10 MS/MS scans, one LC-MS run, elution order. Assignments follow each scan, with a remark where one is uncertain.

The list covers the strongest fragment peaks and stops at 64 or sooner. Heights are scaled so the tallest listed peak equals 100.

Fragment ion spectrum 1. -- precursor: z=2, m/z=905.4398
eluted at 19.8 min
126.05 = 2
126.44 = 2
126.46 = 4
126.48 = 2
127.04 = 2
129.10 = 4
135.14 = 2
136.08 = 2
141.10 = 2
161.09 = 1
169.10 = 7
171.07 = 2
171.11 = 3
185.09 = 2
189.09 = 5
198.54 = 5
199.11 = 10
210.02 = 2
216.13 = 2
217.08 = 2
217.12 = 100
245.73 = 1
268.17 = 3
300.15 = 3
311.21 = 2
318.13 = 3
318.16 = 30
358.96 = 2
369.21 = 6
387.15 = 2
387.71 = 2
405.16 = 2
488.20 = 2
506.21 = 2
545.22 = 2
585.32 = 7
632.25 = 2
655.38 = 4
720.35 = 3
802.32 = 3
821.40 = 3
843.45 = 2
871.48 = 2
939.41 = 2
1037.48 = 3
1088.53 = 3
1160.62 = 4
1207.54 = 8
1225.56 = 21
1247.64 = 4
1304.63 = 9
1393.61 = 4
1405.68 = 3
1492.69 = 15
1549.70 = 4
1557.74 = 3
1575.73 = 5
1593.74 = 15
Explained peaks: y2 217.12, y3 318.16, y6 585.32, y9 871.48, y12 1160.62, y13 1247.64, b2 189.09, b4 405.16, b5 506.21, b10 939.41, b13 1225.56, b16 1492.69, b17 1593.74, y2-H2O 199.11, y3-H2O 300.15, b2-H2O 171.07, b4-H2O 387.15, b5-H2O 488.20, b6-H2O 545.22, b7-H2O 632.25, b13-H2O 1207.54, b17-H2O 1575.73, a2 161.09, int. AP-CO 141.10, int. AP 169.10, int. AV 171.11, int. SK 216.13, int. TD 217.08, int. TDT 318.13, int. PAVT 369.21
Possible sequences: {"TSTDTGSTSTSKAPAVTPT": "99%"}
Backbone bonds with an ion: 9 of 18
Order not fixed by the main ion series: T1-S2, T3-D4, T8-T10, S11-A13, P14-V16, P18-T19

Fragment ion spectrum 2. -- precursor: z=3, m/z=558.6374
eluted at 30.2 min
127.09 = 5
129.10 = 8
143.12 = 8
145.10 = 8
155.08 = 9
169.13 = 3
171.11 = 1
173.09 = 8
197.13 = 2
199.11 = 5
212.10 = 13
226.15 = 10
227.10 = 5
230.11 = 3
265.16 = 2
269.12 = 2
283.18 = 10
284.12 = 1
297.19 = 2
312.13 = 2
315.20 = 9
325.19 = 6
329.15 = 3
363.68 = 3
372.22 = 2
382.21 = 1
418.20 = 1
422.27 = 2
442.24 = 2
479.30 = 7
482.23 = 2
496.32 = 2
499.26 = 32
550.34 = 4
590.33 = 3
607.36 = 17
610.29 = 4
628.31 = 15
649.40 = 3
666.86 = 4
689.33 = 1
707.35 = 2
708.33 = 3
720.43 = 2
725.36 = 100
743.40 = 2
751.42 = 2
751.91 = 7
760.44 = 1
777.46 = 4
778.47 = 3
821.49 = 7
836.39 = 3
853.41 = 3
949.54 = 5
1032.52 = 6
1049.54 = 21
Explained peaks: y3 329.15, y4 442.24, y5 499.26, y6 628.31, y7 725.36, y8 853.41, y10 1049.54, y15^2 751.42, b2 173.09, b3 230.11, b9 821.49, b10 949.54, y3-NH3 312.13, y5-NH3 482.23, y6-H2O 610.29, y7-H2O 707.35, y7-NH3 708.33, y8-NH3 836.39, y8-H2O^2 418.20, y10-NH3 1032.52, b2-H2O 155.08, b3-H2O 212.10, b4-H2O 325.19, b5-H2O 382.21, b7-H2O 607.36, a2 145.10, int. GI-CO 143.12, int. PV-CO 169.13, int. GI 171.11, int. PV 197.13, int. PE-CO 199.11, int. PK 226.15, int. PE 227.10, int. GPK 283.18, int. PEG 284.12, int. PKPV 422.27, int. PKPVQ 550.34
Possible sequences: {"ATGIGPKPVQPEGLN[Ammonia-loss]GR": "70%"}

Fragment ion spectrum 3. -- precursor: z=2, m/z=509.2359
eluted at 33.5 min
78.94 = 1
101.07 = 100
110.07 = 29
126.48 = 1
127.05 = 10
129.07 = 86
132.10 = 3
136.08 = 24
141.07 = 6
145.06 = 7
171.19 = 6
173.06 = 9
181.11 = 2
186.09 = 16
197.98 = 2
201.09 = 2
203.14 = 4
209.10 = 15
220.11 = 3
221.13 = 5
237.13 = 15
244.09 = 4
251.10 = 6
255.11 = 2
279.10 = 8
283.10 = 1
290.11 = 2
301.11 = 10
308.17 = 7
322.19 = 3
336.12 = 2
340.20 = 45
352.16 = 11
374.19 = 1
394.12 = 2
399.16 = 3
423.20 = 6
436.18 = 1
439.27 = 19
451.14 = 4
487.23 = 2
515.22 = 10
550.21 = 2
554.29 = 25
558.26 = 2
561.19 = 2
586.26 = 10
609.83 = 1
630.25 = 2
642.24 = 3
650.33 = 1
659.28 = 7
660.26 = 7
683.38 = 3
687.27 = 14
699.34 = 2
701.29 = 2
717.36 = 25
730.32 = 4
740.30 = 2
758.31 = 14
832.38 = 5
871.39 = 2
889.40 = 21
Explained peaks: y1 132.10, y2 203.14, y3 340.20, y4 439.27, y5 554.29, y6 717.36, y7 832.38, y8 889.40, b2 129.07, b3 186.09, b4 301.11, y3-H2O 322.19, y6-H2O 699.34, y8-H2O 871.39, b4-H2O 283.10, b6-H2O 561.19, b7-H2O 660.26, b8-H2O^2 399.16, a2 101.07, int. GD-CO 145.06, int. GD 173.06, int. HA-CO 181.11, int. HA 209.10, int. VH 237.13, int. AGD 244.09, int. DY-CO 251.10, int. DY 279.10, int. VHA 308.17, int. GDY 336.12, int. DVH 352.16, int. DYD 394.12, int. DVHA 423.20, int. GDYD 451.14, int. YDVH 515.22, immonium H 110.07, immonium Y 136.08
Possible sequences: {"GAGDYDVHAL": "99%"}
Backbone bonds with an ion: 8 of 9
Order not fixed by the main ion series: G1-A2

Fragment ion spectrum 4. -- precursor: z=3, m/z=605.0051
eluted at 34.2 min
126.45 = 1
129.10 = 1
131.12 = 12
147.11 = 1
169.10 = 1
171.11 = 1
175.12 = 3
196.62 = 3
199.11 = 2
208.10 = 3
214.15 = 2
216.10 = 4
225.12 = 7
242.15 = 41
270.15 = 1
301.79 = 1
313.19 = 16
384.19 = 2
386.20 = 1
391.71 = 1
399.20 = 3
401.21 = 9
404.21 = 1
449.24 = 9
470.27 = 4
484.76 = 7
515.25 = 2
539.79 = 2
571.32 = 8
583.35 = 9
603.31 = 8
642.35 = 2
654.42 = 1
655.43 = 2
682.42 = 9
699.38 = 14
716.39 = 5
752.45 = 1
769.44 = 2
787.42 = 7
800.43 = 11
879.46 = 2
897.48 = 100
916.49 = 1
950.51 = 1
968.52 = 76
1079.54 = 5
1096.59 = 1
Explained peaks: y1 147.11, y3 404.21, y5 603.31, y6 716.39, y7 787.42, b4 470.27, b5 583.35, b6 682.42, b7 769.44, b10 1096.59, y1-H2O 129.10, y3-H2O 386.20, y4-NH3 515.25, y6-NH3 699.38, y8-H2O 897.48, y8-H2O^2 449.24, int. SQ 216.10, int. QAI 313.19
Possible sequences: {"RLAEIVSQQAIAQQEK as its M+1 isotope": "99%"}
Backbone bonds with an ion: 9 of 15
Order not fixed by the main ion series: R1-E4, A12-Q13, Q14-E15

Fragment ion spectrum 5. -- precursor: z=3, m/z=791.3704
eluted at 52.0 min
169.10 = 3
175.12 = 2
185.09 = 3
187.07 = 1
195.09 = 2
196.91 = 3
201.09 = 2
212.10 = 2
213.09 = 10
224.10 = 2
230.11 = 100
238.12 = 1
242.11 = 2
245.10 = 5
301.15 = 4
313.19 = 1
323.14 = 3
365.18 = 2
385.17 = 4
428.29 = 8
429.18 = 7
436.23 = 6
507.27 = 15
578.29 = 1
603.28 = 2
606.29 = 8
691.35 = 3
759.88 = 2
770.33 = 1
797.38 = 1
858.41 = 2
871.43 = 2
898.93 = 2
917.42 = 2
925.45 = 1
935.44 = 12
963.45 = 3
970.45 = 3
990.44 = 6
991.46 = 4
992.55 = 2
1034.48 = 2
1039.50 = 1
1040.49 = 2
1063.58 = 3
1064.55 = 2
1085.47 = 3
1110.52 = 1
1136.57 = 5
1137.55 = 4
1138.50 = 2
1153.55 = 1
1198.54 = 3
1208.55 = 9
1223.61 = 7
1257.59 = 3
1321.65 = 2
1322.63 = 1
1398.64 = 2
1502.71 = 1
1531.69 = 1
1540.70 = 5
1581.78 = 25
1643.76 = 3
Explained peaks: y2 230.11, y3 301.15, b2 195.09, b3 323.14, b4 436.23, b5 507.27, b7 691.35, b9 935.44, b12 1257.59, y2-H2O 212.10, y2-NH3 213.09, b9-H2O 917.42, int. AP 169.10, int. PS 185.09, int. AE 201.09, int. PM[Oxidation] 245.10, int. QLA 313.19, int. EPSA 385.17, int. PSPM[Oxidation] 429.18, int. PSAEFA 603.28, int. PPQGPE 606.29
Possible sequences: {"GHQLAPSPM[Oxidation]PPQGPEPSAEFAPN": "90%"}
Backbone bonds with an ion: 9 of 22
Order not fixed by the main ion series: G1-H2, P6-S7, P8-M9, P10-Q12, G13-F20, P22-N23

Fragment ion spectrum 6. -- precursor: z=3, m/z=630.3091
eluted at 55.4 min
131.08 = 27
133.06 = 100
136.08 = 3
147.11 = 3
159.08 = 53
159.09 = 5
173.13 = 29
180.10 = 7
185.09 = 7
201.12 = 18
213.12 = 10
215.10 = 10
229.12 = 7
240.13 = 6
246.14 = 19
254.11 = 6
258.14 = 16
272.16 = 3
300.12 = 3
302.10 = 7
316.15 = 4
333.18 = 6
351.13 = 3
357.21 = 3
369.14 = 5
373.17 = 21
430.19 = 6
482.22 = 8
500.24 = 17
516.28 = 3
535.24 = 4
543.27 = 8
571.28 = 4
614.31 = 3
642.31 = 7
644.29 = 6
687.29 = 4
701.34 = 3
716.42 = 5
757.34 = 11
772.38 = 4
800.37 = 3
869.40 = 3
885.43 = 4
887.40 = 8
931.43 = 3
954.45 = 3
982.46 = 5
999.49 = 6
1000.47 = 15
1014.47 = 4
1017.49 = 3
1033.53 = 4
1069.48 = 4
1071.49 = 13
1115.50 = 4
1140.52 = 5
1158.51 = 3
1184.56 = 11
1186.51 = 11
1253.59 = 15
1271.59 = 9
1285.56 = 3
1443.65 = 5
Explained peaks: y1 133.06, y2 246.14, y3 333.18, b2 159.08, b3 258.14, b4 373.17, b7 644.29, b11 1014.47, b15 1443.65, y2-NH3 229.12, y3-NH3 316.15, y14-H2O^2 701.34, b3-H2O 240.13, a2 131.08, int. SI-CO 173.13, int. PS 185.09, int. SI 201.12, int. VD 215.10, int. AIS 272.16, int. DPS 300.12, int. DDA 302.10, int. AKDD 430.19, int. PSSID 500.24
Possible sequences: {"SAVDPSSIDAAKDDAISIN": "99%"}
Backbone bonds with an ion: 9 of 18
Order not fixed by the main ion series: S1-A2, P5-S7, I8-A11, K12-A15

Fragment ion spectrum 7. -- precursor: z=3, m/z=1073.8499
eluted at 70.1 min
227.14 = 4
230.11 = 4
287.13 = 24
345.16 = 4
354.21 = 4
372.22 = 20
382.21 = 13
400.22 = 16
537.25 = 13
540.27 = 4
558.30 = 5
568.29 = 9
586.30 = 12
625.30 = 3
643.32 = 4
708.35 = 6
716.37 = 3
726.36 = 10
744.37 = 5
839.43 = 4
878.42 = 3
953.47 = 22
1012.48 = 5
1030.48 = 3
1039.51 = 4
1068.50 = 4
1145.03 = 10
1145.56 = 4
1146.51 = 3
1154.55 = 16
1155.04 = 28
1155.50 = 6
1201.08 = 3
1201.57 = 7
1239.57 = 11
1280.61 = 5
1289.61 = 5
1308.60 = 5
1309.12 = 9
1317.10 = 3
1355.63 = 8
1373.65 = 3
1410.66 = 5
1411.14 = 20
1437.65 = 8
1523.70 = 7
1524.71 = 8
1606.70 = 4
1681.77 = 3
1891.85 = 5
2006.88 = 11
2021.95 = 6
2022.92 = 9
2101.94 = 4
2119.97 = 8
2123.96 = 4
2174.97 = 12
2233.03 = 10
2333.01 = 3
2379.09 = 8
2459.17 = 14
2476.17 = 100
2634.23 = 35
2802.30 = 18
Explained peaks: y8 839.43, y9 953.47, y10 1068.50, y14 1437.65, y20 2022.92, y23^2 1154.55, y24 2379.09, y25 2476.17, y27 2634.23, y28^2 1410.66, b3 230.11, b4 287.13, b5 400.22, b6 586.30, b7 643.32, b8 744.37, y25-NH3 2459.17, y26-NH3^2 1280.61, y27-NH3^2 1309.12, y28-H2O 2802.30, b5-H2O 382.21, b6-H2O 568.29, b7-H2O 625.30, b8-H2O 726.36, a5 372.22, a6 558.30, a8 716.37, int. WGT 345.16
Possible sequences: {"SAAGIWGTPAPSTPTSGSRPANSN[Deamidated]NHGLDDLLG": "75%", "SAAGIWGTPAPSTPTSGSRPANSNN[Deamidated]HGLDDLLG": "10%"}
Positional isomers that this scan does not fully resolve.

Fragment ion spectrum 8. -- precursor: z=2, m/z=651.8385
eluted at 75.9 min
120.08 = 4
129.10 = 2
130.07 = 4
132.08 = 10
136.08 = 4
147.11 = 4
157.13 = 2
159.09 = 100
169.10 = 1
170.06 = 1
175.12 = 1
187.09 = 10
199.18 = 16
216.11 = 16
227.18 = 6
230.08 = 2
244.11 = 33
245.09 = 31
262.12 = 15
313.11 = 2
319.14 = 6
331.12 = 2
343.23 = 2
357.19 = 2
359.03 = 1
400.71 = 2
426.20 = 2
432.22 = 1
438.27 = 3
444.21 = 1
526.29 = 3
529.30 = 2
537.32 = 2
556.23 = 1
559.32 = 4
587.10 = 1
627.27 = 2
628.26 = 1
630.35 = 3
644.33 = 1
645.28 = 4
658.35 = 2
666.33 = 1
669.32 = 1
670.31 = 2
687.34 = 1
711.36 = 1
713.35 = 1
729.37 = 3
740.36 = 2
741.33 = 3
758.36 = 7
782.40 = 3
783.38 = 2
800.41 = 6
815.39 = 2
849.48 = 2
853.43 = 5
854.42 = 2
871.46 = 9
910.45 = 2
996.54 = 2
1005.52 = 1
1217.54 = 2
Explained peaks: y2 262.12, y3 319.14, y4 432.22, b2 227.18, b6 658.35, b7 729.37, b8 800.41, b9 871.46, y2-H2O 244.11, b7-H2O 711.36, b8-H2O 782.40, b8-NH3 783.38, b9-H2O 853.43, b9-NH3 854.42, a2 199.18, int. ND 230.08, int. NDT-H2O 313.11, int. NDT 331.12, int. LGW 357.19, int. INDT 444.21, immonium W 159.09
Possible sequences: {"LINDTTAAALGWG": "99%"}
Backbone bonds with an ion: 7 of 12
Order not fixed by the main ion series: N3-T6, W12-G13

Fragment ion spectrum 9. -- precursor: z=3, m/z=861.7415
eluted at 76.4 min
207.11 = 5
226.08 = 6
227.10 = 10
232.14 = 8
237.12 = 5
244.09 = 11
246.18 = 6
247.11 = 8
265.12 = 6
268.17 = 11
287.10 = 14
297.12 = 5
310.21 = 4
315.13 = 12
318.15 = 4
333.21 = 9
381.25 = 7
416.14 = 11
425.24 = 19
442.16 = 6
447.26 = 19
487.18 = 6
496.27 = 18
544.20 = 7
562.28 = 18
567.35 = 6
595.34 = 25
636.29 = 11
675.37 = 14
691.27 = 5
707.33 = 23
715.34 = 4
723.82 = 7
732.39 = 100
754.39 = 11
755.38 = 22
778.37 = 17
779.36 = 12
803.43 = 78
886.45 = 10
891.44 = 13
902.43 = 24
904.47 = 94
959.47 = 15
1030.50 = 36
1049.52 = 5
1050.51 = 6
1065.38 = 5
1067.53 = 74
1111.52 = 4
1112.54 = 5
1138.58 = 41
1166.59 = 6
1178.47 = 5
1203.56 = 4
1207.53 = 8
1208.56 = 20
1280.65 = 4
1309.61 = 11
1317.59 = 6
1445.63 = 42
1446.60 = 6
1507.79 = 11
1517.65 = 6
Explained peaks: y2 246.18, y3 333.21, y4 447.26, y5 562.28, y6 675.37, y7 732.39, y8 803.43, y9 904.47, y10 1067.53, y11 1138.58, b3 268.17, b4 381.25, b5 496.27, b6 595.34, b7 755.38, b8 902.43, b9 959.47, b10 1030.50, b14 1445.63, y9-H2O 886.45, y10-H2O 1049.52, y10-NH3 1050.51, a6 567.35, int. NE-H2O 226.08, int. YT-CO 237.12, int. NE 244.09, int. YT-H2O 247.11, int. YT 265.12, int. N[Deamidated]GN 287.10, int. NEA-H2O 297.12, int. PVL 310.21, int. NEA 315.13, int. N[Deamidated]GNE 416.14, int. PVLD 425.24
Possible sequences: {"APVLDVC[Carbamidomethyl]FGAN[Deamidated]GNEAYTAGLDNSVK": "75%", "APVLDVC[Carbamidomethyl]FGANGN[Deamidated]EAYTAGLDNSVK": "15%"}
Positional isomers that this scan does not fully resolve.

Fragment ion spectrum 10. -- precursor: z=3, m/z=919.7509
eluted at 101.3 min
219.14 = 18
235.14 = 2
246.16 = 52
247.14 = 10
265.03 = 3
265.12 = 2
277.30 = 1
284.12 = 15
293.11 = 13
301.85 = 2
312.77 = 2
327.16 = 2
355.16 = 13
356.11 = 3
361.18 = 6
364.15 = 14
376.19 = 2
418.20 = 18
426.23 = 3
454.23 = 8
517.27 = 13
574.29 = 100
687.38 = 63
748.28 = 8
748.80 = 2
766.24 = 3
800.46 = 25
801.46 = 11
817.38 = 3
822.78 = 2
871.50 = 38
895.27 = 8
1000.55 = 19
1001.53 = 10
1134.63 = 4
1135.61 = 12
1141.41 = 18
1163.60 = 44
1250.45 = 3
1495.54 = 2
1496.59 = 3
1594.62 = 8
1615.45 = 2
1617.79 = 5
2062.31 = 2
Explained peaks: y2 246.16, y3 361.18, y4 418.20, y5 517.27, y6 574.29, y7 687.38, y8 800.46, y9 871.50, y10 1000.55, y11 1163.60, b2 247.14, b3 376.19, b7 1141.41, b11 1495.54, b12 1594.62, int. YE-CO 265.12, int. PAD 284.12, int. YE 293.11, int. PADA 355.16, int. YEA 364.15, int. PADAV 454.23
Possible sequences: {"FVEEDC[Glutathione]IPADAVYEALIGVGDAR": "85%"}
Backbone bonds with an ion: 14 of 22
Order not fixed by the main ion series: F1-V2, E4-I7, P8-A11, A22-R23

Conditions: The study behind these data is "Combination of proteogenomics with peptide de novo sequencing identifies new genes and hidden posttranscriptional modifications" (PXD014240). Taxon: Sordaria macrospora. Conditions of this sample: strain: R19027 (wild type); genotype: wild type; genome: PRJNA391581; material: mycelium; time: 7 days; medium: BMM liquid medium; method: trypsin digestion, pH 8. Digestion of the proteins employed trypsin.